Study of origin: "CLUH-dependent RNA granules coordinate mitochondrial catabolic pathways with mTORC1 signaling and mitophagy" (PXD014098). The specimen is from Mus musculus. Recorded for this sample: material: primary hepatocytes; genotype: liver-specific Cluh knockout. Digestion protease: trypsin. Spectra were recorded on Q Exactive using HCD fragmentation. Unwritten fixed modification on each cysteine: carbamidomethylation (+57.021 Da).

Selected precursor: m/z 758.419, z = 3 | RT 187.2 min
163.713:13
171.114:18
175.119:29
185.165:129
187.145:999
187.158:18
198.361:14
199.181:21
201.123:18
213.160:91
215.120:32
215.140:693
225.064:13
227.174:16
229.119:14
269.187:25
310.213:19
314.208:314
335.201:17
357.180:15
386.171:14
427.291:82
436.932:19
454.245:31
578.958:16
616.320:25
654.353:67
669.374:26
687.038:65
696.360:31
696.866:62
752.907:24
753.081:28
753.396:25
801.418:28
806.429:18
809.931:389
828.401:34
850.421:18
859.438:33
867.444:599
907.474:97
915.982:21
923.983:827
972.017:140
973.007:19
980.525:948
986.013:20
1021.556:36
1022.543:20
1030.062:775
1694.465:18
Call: TLVLLDNLNVRDTHSLFFR
Confidence: very high
Mods: none | Elemental formula: C103H165N29O29 | Calculated monoisotopic mass: 2272.2328 Da | Explained intensity: 91% | Bond coverage: 11 of 18 | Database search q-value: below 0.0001 | Precursor neutral mass: 2272.235 Da
Peak annotations:
175.119 → y(1)
185.165 → int. LV-CO
187.145 → a(2)
199.181 → int. LL-CO
201.123 → int. SL
213.160 → int. LV
215.140 → b(2)
227.174 → int. LL
229.119 → int. LD
314.208 → b(3)
427.291 → b(4)
454.245 → y(7) 2+
669.374 → y(5)
687.038 → y(17) 3+
696.360 → y(11) 2+
752.907 → y(12) 2+
801.418 → y(13)-NH3 2+
806.429 → y(6)
809.931 → y(13) 2+
867.444 → y(14) 2+
907.474 → y(7)
923.983 → y(15) 2+
972.017 → y(16)-NH3 2+
980.525 → y(16) 2+
1021.556 → y(17)-NH3 2+
1030.062 → y(17) 2+